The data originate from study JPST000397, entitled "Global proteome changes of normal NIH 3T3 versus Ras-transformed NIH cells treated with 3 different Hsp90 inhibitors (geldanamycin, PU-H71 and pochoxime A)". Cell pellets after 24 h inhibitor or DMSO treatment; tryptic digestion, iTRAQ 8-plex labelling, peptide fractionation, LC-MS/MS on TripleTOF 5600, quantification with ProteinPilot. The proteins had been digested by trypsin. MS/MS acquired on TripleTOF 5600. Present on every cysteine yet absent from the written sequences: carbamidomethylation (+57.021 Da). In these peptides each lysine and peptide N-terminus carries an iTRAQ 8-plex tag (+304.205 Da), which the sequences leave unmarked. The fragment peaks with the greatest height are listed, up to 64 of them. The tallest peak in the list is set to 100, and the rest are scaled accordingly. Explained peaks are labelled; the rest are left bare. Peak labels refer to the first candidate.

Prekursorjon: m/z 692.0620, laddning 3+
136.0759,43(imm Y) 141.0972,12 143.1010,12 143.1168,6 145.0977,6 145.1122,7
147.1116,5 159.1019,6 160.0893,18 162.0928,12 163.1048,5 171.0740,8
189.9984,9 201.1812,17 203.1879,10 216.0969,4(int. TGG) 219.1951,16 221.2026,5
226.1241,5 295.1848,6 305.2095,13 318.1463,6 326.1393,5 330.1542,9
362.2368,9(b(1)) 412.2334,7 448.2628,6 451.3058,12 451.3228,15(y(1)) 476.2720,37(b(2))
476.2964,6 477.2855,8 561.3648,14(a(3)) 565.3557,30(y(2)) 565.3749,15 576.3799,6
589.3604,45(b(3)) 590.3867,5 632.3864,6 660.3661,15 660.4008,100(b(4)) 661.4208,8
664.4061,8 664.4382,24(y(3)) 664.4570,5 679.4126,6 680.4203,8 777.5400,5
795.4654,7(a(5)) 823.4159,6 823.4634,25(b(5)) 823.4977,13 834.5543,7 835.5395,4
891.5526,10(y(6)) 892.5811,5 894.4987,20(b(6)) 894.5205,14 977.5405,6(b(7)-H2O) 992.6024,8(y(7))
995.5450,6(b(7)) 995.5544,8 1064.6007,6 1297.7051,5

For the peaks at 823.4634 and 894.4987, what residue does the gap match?
The gap amounts to 71.0353; the matching residue is alanine (A) at residue mass 71.0371.

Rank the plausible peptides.
GNLAYATSTGGIVNK
Est. probability: 0.99
Alternatives: -

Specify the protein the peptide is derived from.
Isoaspartyl peptidase/L-asparaginase (Asrgl1, Q8C0M9), residues 195 to 209.

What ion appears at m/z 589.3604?
m/z 589.3604, ion b(3), the first 3 residues (GNL), charge 1+.